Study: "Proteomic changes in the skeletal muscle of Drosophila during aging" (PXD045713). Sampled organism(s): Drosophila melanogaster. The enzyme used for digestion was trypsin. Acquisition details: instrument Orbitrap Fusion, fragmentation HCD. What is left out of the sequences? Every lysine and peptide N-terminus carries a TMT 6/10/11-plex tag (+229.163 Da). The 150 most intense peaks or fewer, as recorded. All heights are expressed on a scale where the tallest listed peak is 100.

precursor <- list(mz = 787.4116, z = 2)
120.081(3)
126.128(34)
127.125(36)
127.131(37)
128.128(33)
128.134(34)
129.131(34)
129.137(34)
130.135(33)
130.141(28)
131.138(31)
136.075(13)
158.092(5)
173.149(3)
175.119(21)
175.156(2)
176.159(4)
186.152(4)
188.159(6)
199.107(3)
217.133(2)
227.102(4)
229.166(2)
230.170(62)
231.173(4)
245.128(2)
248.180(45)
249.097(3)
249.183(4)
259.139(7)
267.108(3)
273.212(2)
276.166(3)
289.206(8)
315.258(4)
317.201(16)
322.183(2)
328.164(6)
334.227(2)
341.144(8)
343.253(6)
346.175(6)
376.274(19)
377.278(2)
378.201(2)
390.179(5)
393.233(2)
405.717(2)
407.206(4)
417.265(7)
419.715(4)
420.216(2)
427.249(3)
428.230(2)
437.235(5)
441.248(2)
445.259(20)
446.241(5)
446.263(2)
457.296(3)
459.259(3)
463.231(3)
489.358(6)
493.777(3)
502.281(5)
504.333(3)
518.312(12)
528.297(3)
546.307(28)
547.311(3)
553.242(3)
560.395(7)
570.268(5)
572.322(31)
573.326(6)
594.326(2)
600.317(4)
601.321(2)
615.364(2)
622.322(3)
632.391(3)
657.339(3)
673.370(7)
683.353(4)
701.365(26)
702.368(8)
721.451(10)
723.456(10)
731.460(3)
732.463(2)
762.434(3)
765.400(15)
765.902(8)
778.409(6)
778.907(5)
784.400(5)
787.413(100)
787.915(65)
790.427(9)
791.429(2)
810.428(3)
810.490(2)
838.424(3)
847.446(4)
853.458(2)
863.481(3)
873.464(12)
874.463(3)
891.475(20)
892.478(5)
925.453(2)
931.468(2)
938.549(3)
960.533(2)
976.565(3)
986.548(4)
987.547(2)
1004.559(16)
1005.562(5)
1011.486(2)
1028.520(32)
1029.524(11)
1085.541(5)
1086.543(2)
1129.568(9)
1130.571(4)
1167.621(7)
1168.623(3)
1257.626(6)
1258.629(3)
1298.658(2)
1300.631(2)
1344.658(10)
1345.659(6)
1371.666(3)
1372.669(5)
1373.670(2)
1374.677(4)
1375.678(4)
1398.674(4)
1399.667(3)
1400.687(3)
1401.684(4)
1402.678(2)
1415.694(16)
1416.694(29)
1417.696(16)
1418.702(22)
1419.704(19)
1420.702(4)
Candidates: {"SQTPFTLYMTR": "99%"}
Modified residues: only the fixed ones
Chemical formula: C68[13C]4H113N16[15N]O20S
Monoisotopic mass: 1572.8173 Da
Share of listed intensity explained: 65%
Bonds covered: 10 of 10
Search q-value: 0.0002
From protein: Stretchin-Mlck, isoform R (Strn-Mlck, A1ZA73)
Protein positions: 56-66
Species: Drosophila melanogaster
Measured neutral mass: 1572.809 Da
Peak annotations:
120.081 Imm-F
126.128 reporter ion
127.125 reporter ion
127.131 reporter ion
128.128 reporter ion
128.134 reporter ion
129.131 reporter ion
129.137 reporter ion
130.135 reporter ion
130.141 reporter ion
131.138 reporter ion
136.075 Imm-Y
158.092 y1-NH3
175.119 y1
230.170 whole tag
231.173 whole tag 13C
259.139 y2-NH3
276.166 y2
289.206 a1
317.201 b1
328.164 int. TPF-H2O
346.175 int. TPF
378.201 int. TLY
390.179 y3-NH3
407.206 y3
417.265 a2
427.249 b2-H2O
428.230 b2-NH3
445.259 b2
446.263 b2 13C
459.259 int. PFTL
518.312 a3
528.297 b3-H2O
546.307 b3
547.311 b3 13C
553.242 y4-NH3
570.268 y4
622.322 int. PFTLY
683.353 y5
762.434 a5
778.409 parent-H2O++
778.907 parent-H2O++ 13C
784.400 y6
787.413 parent++
787.915 parent++ 13C
790.427 b5
791.429 b5 13C
863.481 a6
873.464 b6-H2O
874.463 b6-H2O 13C
891.475 b6
892.478 b6 13C
931.468 y7
976.565 a7
986.548 b7-H2O
987.547 b7-H2O 13C
1004.559 b7
1005.562 b7 13C
1011.486 y8-NH3
1028.520 y8
1029.524 y8 13C
1129.568 y9
1130.571 y9 13C
1167.621 b8
1168.623 b8 13C
1257.626 y10
1258.629 y10 13C
1298.658 b9